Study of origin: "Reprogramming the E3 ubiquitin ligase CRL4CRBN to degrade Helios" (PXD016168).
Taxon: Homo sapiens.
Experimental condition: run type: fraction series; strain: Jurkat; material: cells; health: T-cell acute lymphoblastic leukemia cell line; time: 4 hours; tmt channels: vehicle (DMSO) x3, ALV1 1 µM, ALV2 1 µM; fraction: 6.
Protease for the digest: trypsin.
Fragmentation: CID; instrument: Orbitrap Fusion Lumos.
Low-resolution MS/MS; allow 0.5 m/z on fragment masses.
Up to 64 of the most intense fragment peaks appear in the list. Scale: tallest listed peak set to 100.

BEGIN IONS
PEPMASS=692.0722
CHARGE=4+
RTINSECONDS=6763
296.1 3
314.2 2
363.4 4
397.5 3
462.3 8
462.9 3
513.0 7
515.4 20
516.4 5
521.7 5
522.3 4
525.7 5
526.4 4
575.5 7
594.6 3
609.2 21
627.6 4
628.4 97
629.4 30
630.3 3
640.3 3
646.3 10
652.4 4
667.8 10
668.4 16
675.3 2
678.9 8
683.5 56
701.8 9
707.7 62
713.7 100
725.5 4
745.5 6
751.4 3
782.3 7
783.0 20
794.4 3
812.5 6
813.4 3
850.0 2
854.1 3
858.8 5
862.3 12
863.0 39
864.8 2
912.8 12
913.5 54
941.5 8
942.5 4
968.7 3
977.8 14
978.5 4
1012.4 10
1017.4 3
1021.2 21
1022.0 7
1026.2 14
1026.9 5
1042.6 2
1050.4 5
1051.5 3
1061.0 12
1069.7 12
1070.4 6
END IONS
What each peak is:
| m/z | ion |
|---|---|
| 515.4 | b(3) |
| 516.4 | b(3) iso1 |
| 609.2 | y(14)+++ |
| 628.4 | b(4) |
| 629.4 | b(4) iso1 |
| 667.8 | y(10)++ |
| 675.3 | y(5) |
| 713.7 | y(17)+++ |
| 812.5 | b(6) |
| 813.4 | b(6) iso1 |
| 862.3 | y(13)++ |
| 912.8 | y(14)++ |
| 941.5 | b(7) |
| 942.5 | b(7) iso1 |
| 977.8 | y(15)++ |
| 1012.4 | y(16)-NH3++ or y(16)-H2O++ |
| 1021.2 | y(16)++ |
| 1042.6 | b(8) |
| 1050.4 | y(8) |
| 1051.5 | y(8) iso1 |
| 1069.7 | y(17)++ |
Rank 1: (tmt)-VGELPSETC(cam)NDFHPMFFTHDR 99%
Modified residues: a TMT 6/10/11-plex tag on the N-terminus and carbamidomethylation on C9
Chemical formula: C119[13C]4H178N31[15N]O37S2
Mass error: +0.7 ppm
Backbone bonds with an ion: 9 of 20
Protein match: Engulfment and cell motility protein 1 (ELMO1, Q92556)
Measured neutral mass: 2764.260 Da
Order taken from the database: V1-E3, C9-D11, F12-H13, P14-F16, F17-R21